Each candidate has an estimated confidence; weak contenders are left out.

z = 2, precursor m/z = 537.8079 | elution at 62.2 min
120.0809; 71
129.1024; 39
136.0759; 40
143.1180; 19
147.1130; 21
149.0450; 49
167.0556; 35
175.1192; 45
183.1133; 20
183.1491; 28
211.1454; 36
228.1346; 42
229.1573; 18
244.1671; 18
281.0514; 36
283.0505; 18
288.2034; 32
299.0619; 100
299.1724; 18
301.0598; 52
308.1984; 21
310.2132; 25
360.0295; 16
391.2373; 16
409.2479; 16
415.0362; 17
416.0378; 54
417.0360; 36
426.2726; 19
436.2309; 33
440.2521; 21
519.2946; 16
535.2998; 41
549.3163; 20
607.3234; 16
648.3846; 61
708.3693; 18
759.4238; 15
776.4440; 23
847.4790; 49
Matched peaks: 175.1192 (y1); 436.2309 (y4); 535.2998 (y5); 648.3846 (y6); 776.4440 (y7); 847.4790 (y8); 228.1346 (b2); 299.1724 (b3); 759.4238 (y7-17); 120.0809 (Imm-F)
Leading candidate: LNAQLVFGGR 0.99
Modified residues: none
Mass error: +2.9 ppm
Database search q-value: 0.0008
Protein match: Type II nitroreductase (FRM2, A0ABP0E4Z5)
Protein positions: 177-186
Measured neutral mass: 1073.601 Da
Order not shown by the fragments: L1-N2, F7-G9

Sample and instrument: The sample is from Sporothrix sp. The sample was digested using trypsin. Instrument = Orbitrap Exploris 480; fragmentation = HCD.